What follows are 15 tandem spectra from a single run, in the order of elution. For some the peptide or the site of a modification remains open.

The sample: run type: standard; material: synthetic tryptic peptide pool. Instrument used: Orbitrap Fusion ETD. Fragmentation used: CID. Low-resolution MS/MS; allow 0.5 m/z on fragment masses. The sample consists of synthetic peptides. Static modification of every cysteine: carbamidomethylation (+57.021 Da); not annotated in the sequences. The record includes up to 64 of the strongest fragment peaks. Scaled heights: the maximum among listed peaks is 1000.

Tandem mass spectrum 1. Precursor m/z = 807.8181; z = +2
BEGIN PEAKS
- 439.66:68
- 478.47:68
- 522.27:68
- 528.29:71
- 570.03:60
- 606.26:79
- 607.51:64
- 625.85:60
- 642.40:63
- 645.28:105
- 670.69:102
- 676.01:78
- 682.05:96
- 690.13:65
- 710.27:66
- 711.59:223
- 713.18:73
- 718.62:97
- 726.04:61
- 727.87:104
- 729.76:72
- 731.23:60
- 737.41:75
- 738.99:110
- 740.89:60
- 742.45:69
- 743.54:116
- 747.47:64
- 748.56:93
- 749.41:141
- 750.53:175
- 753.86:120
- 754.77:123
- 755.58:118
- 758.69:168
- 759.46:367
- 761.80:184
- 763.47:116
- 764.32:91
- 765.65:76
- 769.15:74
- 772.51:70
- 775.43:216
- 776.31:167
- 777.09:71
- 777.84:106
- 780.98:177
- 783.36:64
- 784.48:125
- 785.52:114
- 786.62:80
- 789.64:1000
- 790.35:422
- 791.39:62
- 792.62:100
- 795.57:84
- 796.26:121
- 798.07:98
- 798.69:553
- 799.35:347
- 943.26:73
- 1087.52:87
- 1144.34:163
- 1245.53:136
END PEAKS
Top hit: no peptide assigned

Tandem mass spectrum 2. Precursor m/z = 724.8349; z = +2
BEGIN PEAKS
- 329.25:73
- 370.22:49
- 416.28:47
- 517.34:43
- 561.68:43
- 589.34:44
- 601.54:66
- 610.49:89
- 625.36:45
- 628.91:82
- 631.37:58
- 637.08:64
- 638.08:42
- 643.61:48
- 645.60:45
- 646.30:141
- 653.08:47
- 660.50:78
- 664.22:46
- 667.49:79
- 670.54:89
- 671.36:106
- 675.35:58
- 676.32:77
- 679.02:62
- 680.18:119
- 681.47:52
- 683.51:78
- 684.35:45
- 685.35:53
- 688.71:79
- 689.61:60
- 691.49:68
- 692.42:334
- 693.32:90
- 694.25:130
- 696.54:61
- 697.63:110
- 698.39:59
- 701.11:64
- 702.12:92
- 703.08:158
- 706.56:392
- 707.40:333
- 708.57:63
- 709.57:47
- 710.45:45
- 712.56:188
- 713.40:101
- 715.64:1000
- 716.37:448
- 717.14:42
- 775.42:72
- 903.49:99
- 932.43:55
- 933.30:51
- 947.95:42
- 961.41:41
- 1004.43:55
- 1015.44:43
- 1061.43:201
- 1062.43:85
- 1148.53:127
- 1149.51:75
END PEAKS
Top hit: not identified

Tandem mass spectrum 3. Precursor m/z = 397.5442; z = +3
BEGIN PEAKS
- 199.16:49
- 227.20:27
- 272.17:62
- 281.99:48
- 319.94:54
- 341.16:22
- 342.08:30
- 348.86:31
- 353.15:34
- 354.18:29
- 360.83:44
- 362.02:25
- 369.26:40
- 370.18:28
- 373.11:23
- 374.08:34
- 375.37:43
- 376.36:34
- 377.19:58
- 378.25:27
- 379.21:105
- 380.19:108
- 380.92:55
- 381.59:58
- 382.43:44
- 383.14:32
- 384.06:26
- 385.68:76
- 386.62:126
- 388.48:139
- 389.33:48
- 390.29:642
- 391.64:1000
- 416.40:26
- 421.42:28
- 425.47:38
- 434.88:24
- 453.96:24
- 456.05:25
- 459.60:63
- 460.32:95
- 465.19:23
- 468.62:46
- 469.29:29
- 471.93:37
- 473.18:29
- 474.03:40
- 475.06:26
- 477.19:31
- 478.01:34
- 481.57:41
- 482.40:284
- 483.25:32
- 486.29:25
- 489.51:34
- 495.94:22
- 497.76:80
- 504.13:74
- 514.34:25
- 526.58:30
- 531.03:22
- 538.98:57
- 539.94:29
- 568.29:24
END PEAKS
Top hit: unidentified

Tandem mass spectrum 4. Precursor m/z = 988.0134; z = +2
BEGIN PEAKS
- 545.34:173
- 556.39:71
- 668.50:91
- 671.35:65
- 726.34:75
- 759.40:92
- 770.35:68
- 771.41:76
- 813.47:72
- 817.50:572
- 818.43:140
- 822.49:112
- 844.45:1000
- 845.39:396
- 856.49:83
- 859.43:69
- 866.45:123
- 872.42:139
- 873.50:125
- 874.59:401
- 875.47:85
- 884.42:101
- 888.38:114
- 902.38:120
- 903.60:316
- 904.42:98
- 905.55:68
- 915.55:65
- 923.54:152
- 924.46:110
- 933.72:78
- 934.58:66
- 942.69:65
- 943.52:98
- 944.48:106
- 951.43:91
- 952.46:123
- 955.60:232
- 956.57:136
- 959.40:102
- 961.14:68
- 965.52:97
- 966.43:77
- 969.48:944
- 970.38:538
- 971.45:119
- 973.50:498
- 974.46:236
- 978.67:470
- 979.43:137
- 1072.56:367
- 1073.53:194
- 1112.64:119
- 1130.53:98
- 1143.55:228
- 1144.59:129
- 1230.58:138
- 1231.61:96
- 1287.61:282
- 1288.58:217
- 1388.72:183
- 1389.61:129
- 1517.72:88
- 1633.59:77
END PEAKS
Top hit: not identified

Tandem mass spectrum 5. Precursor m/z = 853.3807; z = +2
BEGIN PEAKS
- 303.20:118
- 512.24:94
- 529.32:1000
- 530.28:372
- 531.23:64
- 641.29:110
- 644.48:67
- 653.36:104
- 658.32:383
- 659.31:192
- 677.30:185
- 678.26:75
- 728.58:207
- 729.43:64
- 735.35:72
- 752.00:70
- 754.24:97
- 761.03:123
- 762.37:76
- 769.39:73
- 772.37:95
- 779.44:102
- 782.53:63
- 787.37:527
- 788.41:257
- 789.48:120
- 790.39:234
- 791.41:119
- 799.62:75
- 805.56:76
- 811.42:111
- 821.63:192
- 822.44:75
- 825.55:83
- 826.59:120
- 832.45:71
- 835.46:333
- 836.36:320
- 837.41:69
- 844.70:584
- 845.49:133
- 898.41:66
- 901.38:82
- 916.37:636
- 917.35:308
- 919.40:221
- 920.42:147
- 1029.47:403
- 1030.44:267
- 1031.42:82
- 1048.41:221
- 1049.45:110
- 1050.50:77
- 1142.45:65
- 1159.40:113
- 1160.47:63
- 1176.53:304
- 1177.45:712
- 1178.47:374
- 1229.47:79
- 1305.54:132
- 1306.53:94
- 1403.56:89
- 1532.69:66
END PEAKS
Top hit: no peptide assigned

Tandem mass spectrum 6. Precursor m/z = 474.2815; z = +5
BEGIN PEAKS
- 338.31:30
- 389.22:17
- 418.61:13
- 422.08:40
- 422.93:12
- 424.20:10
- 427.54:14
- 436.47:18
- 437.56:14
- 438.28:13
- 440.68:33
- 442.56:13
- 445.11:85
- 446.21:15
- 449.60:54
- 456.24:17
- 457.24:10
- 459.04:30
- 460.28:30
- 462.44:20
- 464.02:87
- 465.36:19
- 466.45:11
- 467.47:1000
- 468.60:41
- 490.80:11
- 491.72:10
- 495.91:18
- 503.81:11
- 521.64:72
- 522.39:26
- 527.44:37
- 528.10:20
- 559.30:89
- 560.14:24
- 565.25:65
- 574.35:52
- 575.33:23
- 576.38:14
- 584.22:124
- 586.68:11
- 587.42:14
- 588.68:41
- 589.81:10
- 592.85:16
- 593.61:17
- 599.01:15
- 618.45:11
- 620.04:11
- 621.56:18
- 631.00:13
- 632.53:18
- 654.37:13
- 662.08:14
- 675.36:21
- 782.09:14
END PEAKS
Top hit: QPLLPHKKGEQPLLLTNAELK
Probability: 0.90
Other contenders: -
Assigned peaks:
574.35  y5
675.36  y6
338.31  y6++
575.33  y5 isotope

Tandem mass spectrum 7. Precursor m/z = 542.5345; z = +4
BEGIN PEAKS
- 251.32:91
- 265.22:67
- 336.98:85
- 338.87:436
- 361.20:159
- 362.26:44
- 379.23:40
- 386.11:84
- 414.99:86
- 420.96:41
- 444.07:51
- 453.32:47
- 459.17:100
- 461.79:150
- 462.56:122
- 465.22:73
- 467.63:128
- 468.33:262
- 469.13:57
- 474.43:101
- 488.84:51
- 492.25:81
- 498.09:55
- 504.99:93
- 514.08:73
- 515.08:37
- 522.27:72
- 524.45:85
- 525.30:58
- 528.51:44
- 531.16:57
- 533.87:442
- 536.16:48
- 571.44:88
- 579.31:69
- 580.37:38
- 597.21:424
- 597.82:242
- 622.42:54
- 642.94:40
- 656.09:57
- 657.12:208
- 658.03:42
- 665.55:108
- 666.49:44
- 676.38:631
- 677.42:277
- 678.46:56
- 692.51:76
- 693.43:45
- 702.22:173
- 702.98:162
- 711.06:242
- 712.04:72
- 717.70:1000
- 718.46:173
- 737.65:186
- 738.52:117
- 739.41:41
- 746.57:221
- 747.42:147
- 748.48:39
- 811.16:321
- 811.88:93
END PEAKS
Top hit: QLHPAGATIHFSCAPGYVLK
Probability: 0.99
Other contenders: -
Assigned peaks:
579.31  y5
676.38  y6
571.44  y10++
811.16  y15++
597.21  y17+++
379.23  b3
711.06  b13++
474.43  b13+++
746.57  b14++
361.20  b3-H2O
504.99  b10-H2O++
677.42  y6 isotope

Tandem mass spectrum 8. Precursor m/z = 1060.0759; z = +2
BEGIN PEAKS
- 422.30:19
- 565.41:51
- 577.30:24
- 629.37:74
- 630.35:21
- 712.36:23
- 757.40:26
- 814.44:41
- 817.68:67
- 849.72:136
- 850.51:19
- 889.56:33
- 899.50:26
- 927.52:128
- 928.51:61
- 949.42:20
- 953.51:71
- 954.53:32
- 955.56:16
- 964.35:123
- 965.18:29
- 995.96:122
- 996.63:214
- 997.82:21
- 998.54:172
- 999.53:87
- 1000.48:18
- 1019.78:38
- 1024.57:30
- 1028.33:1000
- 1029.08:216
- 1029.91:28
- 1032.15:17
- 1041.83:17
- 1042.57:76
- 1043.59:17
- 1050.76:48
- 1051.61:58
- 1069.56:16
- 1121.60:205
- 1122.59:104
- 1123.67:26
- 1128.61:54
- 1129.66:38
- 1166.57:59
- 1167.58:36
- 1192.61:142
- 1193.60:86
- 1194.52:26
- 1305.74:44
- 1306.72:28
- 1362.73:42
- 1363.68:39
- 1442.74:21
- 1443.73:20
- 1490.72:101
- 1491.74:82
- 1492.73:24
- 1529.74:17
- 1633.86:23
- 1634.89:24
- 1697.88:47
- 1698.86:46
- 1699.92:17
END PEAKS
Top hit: AGPPVPASHIAPAPVQPPM[+15.9949]IR
Probability: 0.98
Other contenders: -
Assigned peaks:
629.37  y5
757.40  y6
953.51  y8
1024.57  y9
1121.60  y10
1192.61  y11
1305.74  y12
1442.74  y13
1697.88  y16
849.72  y16++
995.96  y19++
422.30  b5
814.44  b9
927.52  b10
998.54  b11
1166.57  b13
1362.73  b15
1490.72  b16
630.35  y5 isotope
928.51  b10 isotope
954.53  y8 isotope
999.53  b11 isotope
1122.59  y10 isotope
1167.58  b13 isotope
1193.60  y11 isotope
1306.72  y12 isotope
1363.68  b15 isotope
1443.73  y13 isotope
1491.74  b16 isotope
1698.86  y16 isotope

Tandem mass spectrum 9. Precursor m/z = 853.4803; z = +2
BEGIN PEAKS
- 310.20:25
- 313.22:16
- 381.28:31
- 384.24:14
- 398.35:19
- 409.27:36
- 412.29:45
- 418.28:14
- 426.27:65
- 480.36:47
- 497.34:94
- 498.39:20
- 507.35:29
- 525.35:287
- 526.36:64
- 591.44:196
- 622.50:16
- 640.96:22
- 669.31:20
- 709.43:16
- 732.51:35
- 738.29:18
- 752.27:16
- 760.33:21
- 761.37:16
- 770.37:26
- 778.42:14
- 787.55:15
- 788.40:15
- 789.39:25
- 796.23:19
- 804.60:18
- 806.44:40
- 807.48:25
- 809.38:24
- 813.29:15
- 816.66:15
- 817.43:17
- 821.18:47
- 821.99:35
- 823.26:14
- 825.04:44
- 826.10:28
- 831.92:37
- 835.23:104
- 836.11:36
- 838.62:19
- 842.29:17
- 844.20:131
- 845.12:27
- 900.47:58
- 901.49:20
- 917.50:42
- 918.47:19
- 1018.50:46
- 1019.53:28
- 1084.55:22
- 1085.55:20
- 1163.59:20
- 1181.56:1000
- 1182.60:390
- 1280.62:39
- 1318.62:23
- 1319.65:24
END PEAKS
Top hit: ALGLAVPPSPPSAATAASK
Probability: 0.90
Other contenders: -
Assigned peaks:
900.47  y10
1084.55  y12
1181.56  y13
591.44  y13++
1280.62  y14
640.96  y14++
426.27  b5
525.35  b6
806.44  b9
409.27  b5-NH3
507.35  b6-H2O
789.39  b9-NH3
497.34  a6
844.20  parent-H2O++
526.36  b6 isotope
807.48  b9 isotope
901.49  y10 isotope
1182.60  y13 isotope

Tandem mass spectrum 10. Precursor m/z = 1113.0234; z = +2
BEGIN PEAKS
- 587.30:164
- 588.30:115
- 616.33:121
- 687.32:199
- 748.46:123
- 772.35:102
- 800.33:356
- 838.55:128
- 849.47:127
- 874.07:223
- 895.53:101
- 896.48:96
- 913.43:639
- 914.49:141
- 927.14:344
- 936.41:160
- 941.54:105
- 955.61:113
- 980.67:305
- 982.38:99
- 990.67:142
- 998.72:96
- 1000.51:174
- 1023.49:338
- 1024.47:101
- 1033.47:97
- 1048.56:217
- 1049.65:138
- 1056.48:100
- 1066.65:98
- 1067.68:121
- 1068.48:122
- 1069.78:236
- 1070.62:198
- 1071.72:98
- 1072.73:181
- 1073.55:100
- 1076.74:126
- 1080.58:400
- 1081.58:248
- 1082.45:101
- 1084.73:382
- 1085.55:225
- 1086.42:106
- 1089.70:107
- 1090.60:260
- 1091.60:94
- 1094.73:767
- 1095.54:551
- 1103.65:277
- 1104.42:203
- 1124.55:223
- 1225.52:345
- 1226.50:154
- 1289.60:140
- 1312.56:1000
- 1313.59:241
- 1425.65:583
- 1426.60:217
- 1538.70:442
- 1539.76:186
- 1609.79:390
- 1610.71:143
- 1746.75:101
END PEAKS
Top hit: GGNSYHALLSTTSSTGGWCIR
Probability: 0.99
Other contenders: -
Assigned peaks:
748.46  y6
849.47  y7
936.41  y8
1023.49  y9
1124.55  y10
1225.52  y11
1312.56  y12
1425.65  y13
1538.70  y14
1609.79  y15
1746.75  y16
874.07  y16++
955.61  y17++
1084.73  y20++
687.32  b7
800.33  b8
913.43  b9
1000.51  b10
1289.60  b13
982.38  b10-H2O
772.35  a8
616.33  b6 or y4-H2O
914.49  b9 isotope
1024.47  y9 isotope
1226.50  y11 isotope
1313.59  y12 isotope
1426.60  y13 isotope
1539.76  y14 isotope
1610.71  y15 isotope

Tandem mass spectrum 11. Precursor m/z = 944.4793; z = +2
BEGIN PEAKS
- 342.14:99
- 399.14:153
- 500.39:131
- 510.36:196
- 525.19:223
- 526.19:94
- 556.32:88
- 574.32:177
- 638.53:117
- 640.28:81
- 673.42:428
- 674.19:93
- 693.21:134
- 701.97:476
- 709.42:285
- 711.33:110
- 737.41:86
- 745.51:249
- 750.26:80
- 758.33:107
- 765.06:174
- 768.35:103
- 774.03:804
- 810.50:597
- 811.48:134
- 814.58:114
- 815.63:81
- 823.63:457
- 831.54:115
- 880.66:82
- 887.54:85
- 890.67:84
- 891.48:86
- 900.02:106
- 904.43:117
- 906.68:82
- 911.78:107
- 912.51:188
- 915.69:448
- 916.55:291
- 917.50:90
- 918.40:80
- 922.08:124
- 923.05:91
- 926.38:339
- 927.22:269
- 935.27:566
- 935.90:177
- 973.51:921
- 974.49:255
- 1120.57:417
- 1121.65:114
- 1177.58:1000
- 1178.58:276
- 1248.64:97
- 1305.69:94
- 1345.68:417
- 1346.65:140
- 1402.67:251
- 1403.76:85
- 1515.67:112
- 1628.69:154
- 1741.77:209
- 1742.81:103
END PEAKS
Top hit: unknown

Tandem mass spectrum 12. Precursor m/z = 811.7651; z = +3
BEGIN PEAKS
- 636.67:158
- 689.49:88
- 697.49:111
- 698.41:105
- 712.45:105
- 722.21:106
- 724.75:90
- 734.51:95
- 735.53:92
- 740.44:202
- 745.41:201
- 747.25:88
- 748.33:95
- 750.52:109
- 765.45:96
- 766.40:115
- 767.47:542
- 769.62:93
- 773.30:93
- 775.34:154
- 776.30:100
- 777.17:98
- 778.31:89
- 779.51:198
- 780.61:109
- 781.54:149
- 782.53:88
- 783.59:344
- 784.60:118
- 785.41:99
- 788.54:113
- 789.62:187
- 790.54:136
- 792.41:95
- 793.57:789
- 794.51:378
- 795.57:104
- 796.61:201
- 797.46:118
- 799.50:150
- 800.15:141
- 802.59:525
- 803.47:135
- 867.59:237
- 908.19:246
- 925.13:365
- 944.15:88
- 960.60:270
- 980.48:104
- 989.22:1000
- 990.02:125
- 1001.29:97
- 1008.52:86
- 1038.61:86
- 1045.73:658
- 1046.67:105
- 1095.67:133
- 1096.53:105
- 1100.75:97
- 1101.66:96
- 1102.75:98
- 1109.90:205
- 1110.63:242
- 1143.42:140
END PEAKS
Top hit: TLELGADFSQVPSVDHVLHQLK
Probability: 0.90
Other contenders: -
Assigned peaks:
750.52  y13++
867.59  y15++
925.13  y16++
960.60  y17++
989.22  y18++
1045.73  y19++

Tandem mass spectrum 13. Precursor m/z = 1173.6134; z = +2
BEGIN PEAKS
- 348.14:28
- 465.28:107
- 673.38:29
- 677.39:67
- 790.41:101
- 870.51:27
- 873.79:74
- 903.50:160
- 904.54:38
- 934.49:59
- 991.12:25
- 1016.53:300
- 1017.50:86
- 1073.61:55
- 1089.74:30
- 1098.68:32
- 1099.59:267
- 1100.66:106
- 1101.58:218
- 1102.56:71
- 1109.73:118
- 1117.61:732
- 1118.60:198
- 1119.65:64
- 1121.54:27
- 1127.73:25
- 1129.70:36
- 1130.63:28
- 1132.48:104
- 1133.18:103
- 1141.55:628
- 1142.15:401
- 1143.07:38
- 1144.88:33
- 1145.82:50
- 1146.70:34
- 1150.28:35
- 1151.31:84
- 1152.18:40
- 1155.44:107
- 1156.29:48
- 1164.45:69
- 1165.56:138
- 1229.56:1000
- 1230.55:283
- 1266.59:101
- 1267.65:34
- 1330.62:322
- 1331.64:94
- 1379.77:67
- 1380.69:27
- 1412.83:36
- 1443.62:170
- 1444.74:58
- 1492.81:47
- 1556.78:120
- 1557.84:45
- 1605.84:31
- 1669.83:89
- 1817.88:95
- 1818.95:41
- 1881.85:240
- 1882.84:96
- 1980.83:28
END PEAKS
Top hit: HLDVPDIIITPPTPTGM[+15.9949]M[+15.9949]LPR
Probability: 0.90
Other contenders: -
Assigned peaks:
934.49  y8
1132.48  y10
1229.56  y11
1330.62  y12
1443.62  y13
1556.78  y14
1669.83  y15
1881.85  y17
991.12  y18++
465.28  b4
677.39  b6
790.41  b7
903.50  b8
1016.53  b9
1117.61  b10
1412.83  b13
348.14  b3-H2O
1099.59  b10-H2O
1492.81  b14-NH3
1165.56  parent-NH3++
904.54  b8 isotope
1017.50  b9 isotope
1100.66  b10-H2O isotope
1118.60  b10 isotope
1230.55  y11 isotope
1331.64  y12 isotope
1444.74  y13 isotope
1557.84  y14 isotope
1882.84  y17 isotope

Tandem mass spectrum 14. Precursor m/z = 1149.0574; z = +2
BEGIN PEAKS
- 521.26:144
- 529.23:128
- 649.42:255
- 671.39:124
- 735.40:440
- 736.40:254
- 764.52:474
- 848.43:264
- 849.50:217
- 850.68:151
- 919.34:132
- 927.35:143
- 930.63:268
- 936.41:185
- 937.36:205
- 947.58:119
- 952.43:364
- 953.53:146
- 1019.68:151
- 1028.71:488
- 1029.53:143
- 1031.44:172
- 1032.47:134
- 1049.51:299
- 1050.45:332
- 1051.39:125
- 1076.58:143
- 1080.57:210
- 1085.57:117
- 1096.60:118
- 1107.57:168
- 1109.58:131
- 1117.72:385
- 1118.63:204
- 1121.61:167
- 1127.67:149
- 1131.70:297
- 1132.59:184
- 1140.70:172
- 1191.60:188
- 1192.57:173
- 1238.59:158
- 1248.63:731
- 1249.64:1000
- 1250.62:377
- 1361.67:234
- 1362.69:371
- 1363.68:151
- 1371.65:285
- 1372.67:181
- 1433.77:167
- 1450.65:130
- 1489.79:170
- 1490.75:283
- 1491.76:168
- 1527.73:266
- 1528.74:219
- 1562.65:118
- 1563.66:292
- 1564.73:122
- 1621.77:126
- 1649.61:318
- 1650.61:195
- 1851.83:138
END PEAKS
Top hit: SPYVDDMGAIGDEVITLNM[+15.9949]IK
Probability: 0.90
Other contenders: -
Assigned peaks:
521.26  y4
735.40  y6
848.43  y7
947.58  y8
1076.58  y9
1191.60  y10
1248.63  y11
1361.67  y12
1489.79  y14
936.41  b9
1049.51  b10
1562.65  b15
1031.44  b10-H2O
736.40  y6 isotope
1032.47  b10-H2O isotope
1192.57  y10 isotope

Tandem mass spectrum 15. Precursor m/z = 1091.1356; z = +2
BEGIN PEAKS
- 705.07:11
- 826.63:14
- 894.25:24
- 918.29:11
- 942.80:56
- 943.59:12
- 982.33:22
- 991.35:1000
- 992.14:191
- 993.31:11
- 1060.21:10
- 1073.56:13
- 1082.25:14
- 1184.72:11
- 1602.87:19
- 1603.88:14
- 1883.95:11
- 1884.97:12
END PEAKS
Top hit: SLPPPSPAHLAALSVAVIELAK
Probability: 0.90
Other contenders: -
Assigned peaks:
894.25  y18++
942.80  y19++
991.35  y20++